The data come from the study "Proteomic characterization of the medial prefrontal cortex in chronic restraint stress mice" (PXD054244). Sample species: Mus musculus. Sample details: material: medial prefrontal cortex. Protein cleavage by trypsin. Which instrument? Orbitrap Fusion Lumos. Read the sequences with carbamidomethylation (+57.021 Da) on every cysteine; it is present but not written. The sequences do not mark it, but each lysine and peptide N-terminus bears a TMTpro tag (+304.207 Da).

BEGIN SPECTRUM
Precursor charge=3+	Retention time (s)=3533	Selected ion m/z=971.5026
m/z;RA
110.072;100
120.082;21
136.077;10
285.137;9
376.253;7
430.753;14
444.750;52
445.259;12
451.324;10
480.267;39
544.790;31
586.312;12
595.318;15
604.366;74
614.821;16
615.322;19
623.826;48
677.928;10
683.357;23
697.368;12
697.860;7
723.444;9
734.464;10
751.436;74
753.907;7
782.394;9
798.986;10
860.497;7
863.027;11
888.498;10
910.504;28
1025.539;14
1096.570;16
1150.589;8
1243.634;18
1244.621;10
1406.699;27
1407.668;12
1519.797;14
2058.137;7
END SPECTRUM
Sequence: ALDFHAETGFIYFADTTSYLIGR (confident)
Modifications: only the fixed ones | Molecular formula: C130[13C]7H199N29[15N]2O39 | Calculated mass: 2911.4717 Da | Mass error: +4.9 ppm | Protein match: Prolow-density lipoprotein receptor-related protein 1 (Lrp1, Q91ZX7) | Position in protein: 564-586 | Observed mass: 2911.486 Da
Fragment annotation: 110.072 (immonium H), 120.082 (immonium F), 136.077 (immonium Y), 285.137 (int(FH)), 376.253 (b1), 444.750 (b5²⁺), 480.267 (b6²⁺), 544.790 (b7²⁺), 586.312 (b8-H2O²⁺), 595.318 (b8²⁺), 604.366 (b3), 614.821 (b9-H2O²⁺), 615.322 (b9-H2O²⁺ isotope), 623.826 (b9²⁺), 697.368 (b10²⁺), 723.444 (a4), 751.436 (b4), 753.907 (b11²⁺), 860.497 (a5), 888.498 (b5), 910.504 (y8), 1025.539 (y9), 1096.570 (y10), 1243.634 (y11), 1406.699 (y12), 1519.797 (y13)